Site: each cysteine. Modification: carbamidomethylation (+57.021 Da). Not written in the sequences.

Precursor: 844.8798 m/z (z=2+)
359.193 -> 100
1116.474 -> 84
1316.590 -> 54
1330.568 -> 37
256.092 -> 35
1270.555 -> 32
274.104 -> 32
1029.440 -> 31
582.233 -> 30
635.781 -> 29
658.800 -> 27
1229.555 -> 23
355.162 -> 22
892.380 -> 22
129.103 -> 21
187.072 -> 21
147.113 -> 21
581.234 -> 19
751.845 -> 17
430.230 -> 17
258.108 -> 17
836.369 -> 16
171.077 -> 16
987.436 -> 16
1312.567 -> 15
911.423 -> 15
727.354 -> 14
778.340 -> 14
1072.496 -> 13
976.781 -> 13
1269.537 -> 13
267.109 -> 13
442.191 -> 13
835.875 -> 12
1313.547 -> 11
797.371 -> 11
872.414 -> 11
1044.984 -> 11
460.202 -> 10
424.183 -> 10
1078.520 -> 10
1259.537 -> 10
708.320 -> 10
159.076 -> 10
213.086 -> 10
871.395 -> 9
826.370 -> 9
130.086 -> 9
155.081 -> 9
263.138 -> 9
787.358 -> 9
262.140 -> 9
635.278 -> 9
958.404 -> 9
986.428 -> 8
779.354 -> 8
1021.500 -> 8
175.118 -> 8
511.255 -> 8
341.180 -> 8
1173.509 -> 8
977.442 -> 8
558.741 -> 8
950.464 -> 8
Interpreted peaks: 129.103 is y1-H2O, 130.086 is y1-NH3, 147.113 is y1, 159.076 is a2, 187.072 is b2, 213.086 is int(PD), 256.092 is b3-H2O, 262.140 is y2, 274.104 is b3, 341.180 is y3-H2O, 355.162 is b4-H2O, 359.193 is y3, 430.230 is y4, 442.191 is b5-H2O, 460.202 is b5, 558.741 is y10 2+, 658.800 is y12 2+, 751.845 is y14 2+, 778.340 is y7, 797.371 is b8, 835.875 is parent-H2O 2+, 836.369 is parent-NH3 2+, 892.380 is y8, 911.423 is b9, 1029.440 is y9, 1116.474 is y10, 1229.555 is y11, 1259.537 is b12, 1312.567 is b13-H2O, 1313.547 is b13-NH3, 1316.590 is y12, 1330.568 is b13
Match: N[Deamidated]ASVSISHNSCTAPDK
How sure: high, 99%
Mods: deamidation on N1
Elemental formula: C67H109N21O28S
Calculated monoisotopic mass: 1687.7472 Da
Precursor error: -1.3 ppm
Matched intensity: 65%
Source protein: Receptor-type tyrosine-protein phosphatase C (PTPRC, P08575)
Location: 278-293

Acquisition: Origin (species): Homo sapiens. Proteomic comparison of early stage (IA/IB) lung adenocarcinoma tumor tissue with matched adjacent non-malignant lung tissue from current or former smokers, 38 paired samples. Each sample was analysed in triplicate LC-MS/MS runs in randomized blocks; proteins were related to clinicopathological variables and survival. Experimental condition: material: lung tissue; clinical group: lung adenocarcinoma tumor; method: nanoLC-MS/MS, Q Exactive Plus, data-dependent, label-free. Enzymatic digestion was performed using trypsin. The experiment used HCD for fragmentation.